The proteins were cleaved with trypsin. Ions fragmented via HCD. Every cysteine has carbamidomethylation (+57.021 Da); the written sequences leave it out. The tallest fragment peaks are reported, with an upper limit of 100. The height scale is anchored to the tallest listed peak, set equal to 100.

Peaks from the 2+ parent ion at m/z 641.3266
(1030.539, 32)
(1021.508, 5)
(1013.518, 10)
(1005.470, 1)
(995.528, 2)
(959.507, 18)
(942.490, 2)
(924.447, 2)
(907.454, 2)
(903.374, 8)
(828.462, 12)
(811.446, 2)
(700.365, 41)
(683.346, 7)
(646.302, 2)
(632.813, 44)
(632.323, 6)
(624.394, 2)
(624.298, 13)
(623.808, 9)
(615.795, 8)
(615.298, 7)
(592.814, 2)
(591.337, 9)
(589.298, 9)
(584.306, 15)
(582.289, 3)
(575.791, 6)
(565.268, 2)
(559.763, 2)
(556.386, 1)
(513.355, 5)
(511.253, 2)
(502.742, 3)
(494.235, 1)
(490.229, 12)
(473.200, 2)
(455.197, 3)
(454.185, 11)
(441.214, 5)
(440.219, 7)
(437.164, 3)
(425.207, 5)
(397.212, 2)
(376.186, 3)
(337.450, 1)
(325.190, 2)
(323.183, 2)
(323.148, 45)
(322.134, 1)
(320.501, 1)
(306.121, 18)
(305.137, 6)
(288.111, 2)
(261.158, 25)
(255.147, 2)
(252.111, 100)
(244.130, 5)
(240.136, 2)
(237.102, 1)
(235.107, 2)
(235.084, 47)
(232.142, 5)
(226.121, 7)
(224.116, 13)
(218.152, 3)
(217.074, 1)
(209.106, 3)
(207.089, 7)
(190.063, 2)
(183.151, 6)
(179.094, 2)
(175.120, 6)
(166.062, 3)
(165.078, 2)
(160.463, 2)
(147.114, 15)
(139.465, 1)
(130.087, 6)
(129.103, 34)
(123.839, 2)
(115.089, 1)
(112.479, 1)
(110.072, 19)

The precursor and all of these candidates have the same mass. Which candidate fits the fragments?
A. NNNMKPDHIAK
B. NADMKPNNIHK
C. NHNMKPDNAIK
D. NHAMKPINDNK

Answer: D

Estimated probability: 0.99
Marked peaks: imm. H (110.07) | y(1)-18 (129.10) | y(1)-17 (130.09) | y(1) (147.11) | int. HA (209.11) | a(2) (224.12) | b(2)-17 (235.08) | y(2)-17 (244.13) | b(2) (252.11) | y(2) (261.16) | b(3)-18 (305.14) | b(3)-17 (306.12) | b(3) (323.15) | int. PIN (325.19) | y(3) (376.19) | b(4)-17 (437.16) | int. PIND (440.22) | b(4) (454.19) | y(4)-17 (473.20) | y(4) (490.23) | b(9)-17^2+ (502.74) | b(9)^2+ (511.25) | b(10)-17^2+ (559.76) | b(5)-17 (565.27) | y(10)-17^2+ (575.79) | b(5) (582.29) | y(10)^2+ (584.31) | precursor-18^2+ (632.32) | precursor-17^2+ (632.81) | y(6)-17 (683.35) | y(6) (700.37) | y(7)-17 (811.45) | y(7) (828.46) | y(8)-17 (942.49) | y(8) (959.51) | y(9)-17 (1013.52) | b(9) (1021.51) | y(9) (1030.54)